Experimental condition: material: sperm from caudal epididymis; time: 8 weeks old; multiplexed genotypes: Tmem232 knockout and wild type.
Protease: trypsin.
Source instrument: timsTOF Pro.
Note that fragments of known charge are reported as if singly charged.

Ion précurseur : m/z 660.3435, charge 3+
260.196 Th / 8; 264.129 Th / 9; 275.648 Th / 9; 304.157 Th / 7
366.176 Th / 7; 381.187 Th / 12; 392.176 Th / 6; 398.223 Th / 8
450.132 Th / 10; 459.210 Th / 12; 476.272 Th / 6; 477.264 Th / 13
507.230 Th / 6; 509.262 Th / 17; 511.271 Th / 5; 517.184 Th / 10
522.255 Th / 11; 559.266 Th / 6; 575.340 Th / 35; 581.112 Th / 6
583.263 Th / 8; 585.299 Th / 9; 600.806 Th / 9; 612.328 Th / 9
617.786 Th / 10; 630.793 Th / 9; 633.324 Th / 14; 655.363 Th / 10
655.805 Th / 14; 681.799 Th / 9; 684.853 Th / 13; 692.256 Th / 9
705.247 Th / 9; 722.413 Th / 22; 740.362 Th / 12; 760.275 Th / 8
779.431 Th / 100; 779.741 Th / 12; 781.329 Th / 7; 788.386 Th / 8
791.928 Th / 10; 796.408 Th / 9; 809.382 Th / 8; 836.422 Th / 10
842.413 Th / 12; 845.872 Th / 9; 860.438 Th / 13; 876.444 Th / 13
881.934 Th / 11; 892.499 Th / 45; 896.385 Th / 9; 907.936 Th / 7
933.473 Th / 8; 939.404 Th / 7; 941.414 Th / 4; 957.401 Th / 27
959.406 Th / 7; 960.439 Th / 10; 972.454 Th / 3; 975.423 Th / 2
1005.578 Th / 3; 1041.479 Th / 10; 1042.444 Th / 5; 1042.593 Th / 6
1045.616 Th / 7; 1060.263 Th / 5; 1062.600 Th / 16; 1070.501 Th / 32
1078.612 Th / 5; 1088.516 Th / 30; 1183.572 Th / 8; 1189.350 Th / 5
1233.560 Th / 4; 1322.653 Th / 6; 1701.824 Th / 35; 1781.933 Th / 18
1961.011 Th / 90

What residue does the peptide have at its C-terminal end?
It is lysine (K).

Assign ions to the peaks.
y2 +LK (260.196), y4 +TD (476.272), y5 +V (575.340), y6 +F (722.413), y7 +G (779.431), y8 +L (892.499), y9 +L (1005.578), y10 +G (1062.600), y16++ (876.444), b8++ (459.210), b11++ +GLL (600.806), b16++ (860.438), b4-H2O (381.187), b7-NH3 (740.362), b9-NH3 (957.401), b10-NH3 (1070.501), b11-NH3 (1183.572), b16-H2O (1701.824)

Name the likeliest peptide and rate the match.
QVGNKTEC[Carbamidomethyl]GLLGFVTDLK, 0.99